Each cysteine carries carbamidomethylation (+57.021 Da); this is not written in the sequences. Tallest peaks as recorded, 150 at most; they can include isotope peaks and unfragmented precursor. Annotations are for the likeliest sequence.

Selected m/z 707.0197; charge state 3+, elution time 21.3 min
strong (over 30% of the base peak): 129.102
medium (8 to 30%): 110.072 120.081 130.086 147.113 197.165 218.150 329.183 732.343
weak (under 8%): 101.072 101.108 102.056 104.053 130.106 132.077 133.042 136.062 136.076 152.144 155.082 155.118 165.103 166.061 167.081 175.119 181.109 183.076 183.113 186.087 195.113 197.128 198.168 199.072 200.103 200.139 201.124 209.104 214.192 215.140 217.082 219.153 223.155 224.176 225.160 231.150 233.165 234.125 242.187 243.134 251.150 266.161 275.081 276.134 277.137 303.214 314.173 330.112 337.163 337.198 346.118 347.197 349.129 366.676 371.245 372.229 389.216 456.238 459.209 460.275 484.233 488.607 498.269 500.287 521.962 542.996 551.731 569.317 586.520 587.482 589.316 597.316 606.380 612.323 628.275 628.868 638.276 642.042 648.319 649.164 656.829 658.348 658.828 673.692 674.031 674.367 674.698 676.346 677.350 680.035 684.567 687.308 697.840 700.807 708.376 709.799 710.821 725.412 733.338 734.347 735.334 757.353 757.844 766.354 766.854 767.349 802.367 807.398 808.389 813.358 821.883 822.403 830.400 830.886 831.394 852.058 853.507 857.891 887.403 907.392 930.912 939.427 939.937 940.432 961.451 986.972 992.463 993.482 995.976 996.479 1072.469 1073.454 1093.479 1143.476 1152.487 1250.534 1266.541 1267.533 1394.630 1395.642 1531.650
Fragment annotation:
  101.072 imm. Q
  101.108 a1
  102.056 imm. E
  104.053 imm. M
  110.072 imm. H
  120.081 imm. F
  129.102 y1-H2O
  130.086 y1-NH3
  130.106 y1-H2O isotope
  133.042 imm. C(cam)
  147.113 y1
  181.109 internal-AH-CO
  186.087 internal-GQ
  199.072 internal-SE-H2O
  200.103 internal-QA
  200.139 y2-H2O
  201.124 y2-NH3
  209.104 internal-AH
  214.192 a2
  215.140 internal-EI-CO
  217.082 internal-SE
  218.150 y2
  219.153 y2 isotope
  224.176 b2-H2O
  225.160 b2-NH3
  242.187 b2
  243.134 internal-EI
  266.161 internal-HK
  275.081 internal-NC
  276.134 internal-FQ
  277.137 internal-FQ isotope
  314.173 internal-IEA
  329.183 y3-H2O
  337.163 internal-QAH
  337.198 internal-AHK
  346.118 internal-CGQ
  347.197 y3
  371.245 b3-H2O
  372.229 b3-NH3
  389.216 internal-IFQ
  459.209 internal-SEIE
  460.275 y4
  484.233 internal-FQAH
  500.287 b4-NH3
  589.316 y5
  648.319 b11-NH3^2+
  656.829 b11^2+
  658.348 y6-H2O
  676.346 y6
  677.350 y6 isotope
  725.412 b6
  757.353 b13-NH3^2+
  757.844 y13-NH3^2+
  766.354 y13^2+
  766.854 y13^2+ isotope
  767.349 y13^2+ 2nd isotope
  807.398 y7
  821.883 b14-NH3^2+
  830.400 b14^2+
  853.507 b7
  930.912 y16-NH3^2+
  939.427 y16^2+
  939.937 y16^2+ isotope
  940.432 y16^2+ 2nd isotope
  986.972 b17^2+
  992.463 y9
  995.976 y17^2+
  996.479 y17^2+ isotope
  1152.487 y10
  1266.541 y11
  1394.630 y12
  1395.642 y12 isotope
Call: KIFQAHKNCGQMSEIEAK [0.99]
Modified residues: only the fixed ones
Formula: C90H147N27O28S2
Precursor mass error: +1.1 ppm
Precursor neutral mass: 2118.037 Da

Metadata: This one is from Homo sapiens. Conditions of this sample: material: peripheral blood mononuclear cells; treatment: untreated control; extract: cytoplasmic proteins; method: LC-MS/MS, Q Exactive. Protease: trypsin. Frag. method: HCD.